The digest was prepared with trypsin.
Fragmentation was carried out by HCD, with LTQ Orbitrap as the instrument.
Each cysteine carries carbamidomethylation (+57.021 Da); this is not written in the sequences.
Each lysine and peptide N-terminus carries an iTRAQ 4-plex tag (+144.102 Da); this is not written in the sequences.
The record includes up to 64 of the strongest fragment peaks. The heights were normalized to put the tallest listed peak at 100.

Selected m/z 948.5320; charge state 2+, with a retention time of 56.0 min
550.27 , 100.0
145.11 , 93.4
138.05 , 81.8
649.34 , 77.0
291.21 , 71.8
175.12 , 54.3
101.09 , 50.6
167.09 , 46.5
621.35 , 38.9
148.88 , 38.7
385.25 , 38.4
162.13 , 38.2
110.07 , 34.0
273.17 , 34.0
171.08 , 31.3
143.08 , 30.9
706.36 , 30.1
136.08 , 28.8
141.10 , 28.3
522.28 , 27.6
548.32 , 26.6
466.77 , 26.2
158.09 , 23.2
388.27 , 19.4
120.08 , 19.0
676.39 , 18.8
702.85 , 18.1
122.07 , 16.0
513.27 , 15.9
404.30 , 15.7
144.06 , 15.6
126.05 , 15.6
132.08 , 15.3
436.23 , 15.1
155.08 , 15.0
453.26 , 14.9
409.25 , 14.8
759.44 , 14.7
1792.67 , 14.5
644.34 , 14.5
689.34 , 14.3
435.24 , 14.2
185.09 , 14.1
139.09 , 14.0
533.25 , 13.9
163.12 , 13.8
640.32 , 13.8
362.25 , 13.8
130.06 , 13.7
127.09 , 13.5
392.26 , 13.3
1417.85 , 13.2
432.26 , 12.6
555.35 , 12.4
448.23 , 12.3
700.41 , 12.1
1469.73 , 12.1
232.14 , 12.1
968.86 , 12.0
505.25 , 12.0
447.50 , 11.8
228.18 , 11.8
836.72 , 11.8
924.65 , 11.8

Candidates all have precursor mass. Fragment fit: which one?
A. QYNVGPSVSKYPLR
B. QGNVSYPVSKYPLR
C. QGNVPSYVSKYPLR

Answer A: QYNVGPSVSKYPLR. Tally of matched b and y ions: 8 for A, 4 for B and 4 for C.

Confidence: near certain, 99%
Annotated peaks:
550.27  b3
145.11  cleaved tag
649.34  b4
175.12  y1
621.35  a4
385.25  y3
273.17  b1
706.36  b5
136.08  imm(Y)
522.28  a3
548.32  y4
158.09  y1-NH3
436.23  b2
689.34  b5-NH3
533.25  b3-NH3